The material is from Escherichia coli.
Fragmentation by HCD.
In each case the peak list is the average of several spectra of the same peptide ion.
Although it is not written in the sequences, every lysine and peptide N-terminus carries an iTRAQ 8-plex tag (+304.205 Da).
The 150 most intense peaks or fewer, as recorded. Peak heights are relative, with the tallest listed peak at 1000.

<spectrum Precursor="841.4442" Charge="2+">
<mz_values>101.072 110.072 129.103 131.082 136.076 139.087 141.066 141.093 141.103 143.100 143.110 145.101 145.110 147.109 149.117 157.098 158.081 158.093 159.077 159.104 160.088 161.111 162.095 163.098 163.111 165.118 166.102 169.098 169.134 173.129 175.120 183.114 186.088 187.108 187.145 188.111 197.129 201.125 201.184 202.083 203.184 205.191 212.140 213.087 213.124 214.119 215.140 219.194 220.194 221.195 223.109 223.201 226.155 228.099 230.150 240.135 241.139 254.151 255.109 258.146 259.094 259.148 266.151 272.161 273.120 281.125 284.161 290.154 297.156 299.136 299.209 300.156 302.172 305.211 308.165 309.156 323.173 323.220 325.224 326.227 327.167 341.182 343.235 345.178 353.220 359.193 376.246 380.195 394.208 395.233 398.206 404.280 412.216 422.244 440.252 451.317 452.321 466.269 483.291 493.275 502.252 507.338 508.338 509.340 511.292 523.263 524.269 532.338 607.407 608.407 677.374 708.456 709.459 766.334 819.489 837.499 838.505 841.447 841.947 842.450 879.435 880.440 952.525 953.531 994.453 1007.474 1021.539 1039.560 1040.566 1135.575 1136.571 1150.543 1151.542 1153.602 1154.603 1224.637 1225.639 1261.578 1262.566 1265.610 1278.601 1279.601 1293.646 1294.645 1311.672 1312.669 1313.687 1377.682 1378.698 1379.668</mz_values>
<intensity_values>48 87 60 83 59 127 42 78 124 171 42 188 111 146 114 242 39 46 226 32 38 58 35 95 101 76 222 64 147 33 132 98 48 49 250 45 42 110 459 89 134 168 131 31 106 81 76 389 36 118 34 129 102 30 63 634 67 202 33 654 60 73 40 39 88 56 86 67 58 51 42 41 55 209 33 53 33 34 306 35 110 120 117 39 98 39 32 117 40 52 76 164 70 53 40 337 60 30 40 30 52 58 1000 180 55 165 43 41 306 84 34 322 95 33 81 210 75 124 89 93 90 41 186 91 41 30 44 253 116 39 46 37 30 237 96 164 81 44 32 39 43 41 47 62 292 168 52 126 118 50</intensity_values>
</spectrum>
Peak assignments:
y1+ +R: 175.120
y4+ +YAN: 523.263
y6+ +QD: 766.334
y7+ +L: 879.435
y8+ +D: 994.453
y10+ +GV: 1150.543
y11+ +Q: 1278.601
b1+ +V: 404.280
b2+ +Q: 532.338
y1-NH3+: 158.093
y11-NH3+: 1261.578
precursor++: 841.447
imm(Q): 101.072
imm(Y): 136.076
whole tag: 305.211
y4+ isotope: 524.269
precursor++ isotope: 841.947
precursor++ 2nd isotope: 842.450
y7+ isotope: 880.440
y10+ isotope: 1151.542
y11-NH3+ isotope: 1262.566
y11+ isotope: 1279.601
Peptide: VQGVDLQDYANR - 90%
Monoisotopic mass: 1680.8738 Da | Backbone bonds with an ion: 7 of 11 | Source protein: Uncharacterized oxidoreductase YdfI (ydfI, P77260) | Residues: 338-349 | Organism: Escherichia coli | Residues the ladder does not order: G3-V4, Q7-D8, Y9-N11